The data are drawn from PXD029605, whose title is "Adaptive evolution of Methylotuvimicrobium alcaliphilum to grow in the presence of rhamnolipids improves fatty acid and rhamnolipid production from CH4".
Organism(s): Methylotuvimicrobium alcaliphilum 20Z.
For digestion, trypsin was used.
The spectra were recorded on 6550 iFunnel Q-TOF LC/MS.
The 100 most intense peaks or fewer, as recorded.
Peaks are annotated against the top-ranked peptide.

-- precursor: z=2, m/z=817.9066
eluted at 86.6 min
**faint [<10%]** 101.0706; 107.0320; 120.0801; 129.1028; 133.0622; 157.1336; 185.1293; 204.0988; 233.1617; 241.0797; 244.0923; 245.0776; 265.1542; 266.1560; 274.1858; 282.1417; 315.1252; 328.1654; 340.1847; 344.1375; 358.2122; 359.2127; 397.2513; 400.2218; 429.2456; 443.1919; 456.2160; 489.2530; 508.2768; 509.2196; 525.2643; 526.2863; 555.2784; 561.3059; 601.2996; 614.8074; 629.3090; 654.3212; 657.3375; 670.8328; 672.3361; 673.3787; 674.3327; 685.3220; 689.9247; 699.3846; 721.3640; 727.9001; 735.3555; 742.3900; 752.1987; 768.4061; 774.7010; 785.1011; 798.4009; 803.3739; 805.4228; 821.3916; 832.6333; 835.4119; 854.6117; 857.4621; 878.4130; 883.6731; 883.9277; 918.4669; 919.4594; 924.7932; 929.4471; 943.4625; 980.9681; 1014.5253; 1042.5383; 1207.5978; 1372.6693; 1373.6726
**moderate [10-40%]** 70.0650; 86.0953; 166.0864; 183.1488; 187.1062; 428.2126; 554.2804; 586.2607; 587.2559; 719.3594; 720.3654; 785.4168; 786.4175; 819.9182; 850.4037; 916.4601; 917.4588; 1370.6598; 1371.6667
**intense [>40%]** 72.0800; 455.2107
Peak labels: imm. P (70.0650), imm. V (72.0800), imm. L/I (86.0953), imm. Q (101.0706), imm. F (120.0801), a2 (157.1336), y1 (166.0864), b2 (185.1293), internal-DQ (244.0923), internal-ED (245.0776), y2 (265.1542), b3-H2O (282.1417), internal-PIE (340.1847), internal-PFL (358.2122), b4 (428.2126), internal-PIED (455.2107), internal-PIED isotope (456.2160), internal-PFLM (489.2530), y4 (509.2196), b5 (525.2643), internal-PIEDV (554.2804), internal-PIEDV isotope (555.2784), b6-H2O (654.3212), b6 (672.3361), internal-PFLMPI (699.3846), y6 (719.3594), y6 isotope (720.3654), y6 2nd isotope (721.3640), b7 (785.4168), b7 isotope (786.4175), y7 (850.4037), b8 (916.4601), b8 isotope (917.4588), b8 2nd isotope (918.4669), y10 (1207.5978), b12 (1370.6598), b12 isotope (1371.6667), b12 2nd isotope (1372.6693), b12 3rd isotope (1373.6726)
Likeliest peptide: AIDQPFLMPIEDVF
Confidence in the match: secure, 99%
Alternatives: none in contention
PTMs: none
Calculated mass: 1633.8062 Da
Bond coverage: 9 of 13
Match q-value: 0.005
Protein match: Elongation factor Tu (tufB, G4STM9)
Protein's organism: Methylotuvimicrobium alcaliphilum
Observed mass: 1633.799 Da
Residues the ladder does not order: A1-I2, D3-Q4, P9-I10, E11-D12